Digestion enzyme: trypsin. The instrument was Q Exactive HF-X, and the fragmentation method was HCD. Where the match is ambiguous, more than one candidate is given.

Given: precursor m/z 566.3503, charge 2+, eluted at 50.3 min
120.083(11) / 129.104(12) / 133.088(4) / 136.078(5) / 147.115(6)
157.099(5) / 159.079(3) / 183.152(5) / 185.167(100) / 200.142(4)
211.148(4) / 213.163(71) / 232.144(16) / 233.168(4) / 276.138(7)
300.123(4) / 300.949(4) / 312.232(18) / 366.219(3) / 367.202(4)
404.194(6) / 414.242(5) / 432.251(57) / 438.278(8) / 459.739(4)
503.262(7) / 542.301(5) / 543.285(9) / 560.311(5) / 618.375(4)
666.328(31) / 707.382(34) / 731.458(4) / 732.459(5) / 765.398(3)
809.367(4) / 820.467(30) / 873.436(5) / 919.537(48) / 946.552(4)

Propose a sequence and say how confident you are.
VIVLFQPSTK
Posterior probability: 99%

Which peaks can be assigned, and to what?
147.115  y1+
432.251  y4+
560.311  y5+
707.382  y6+
820.467  y7+
919.537  y8+
213.163  b2+
312.232  b3+
129.104  y1-H2O+
414.242  y4-H2O+
542.301  y5-H2O+
543.285  y5-NH3+
185.167  a2+
276.138  int FQ
120.083  imm(F)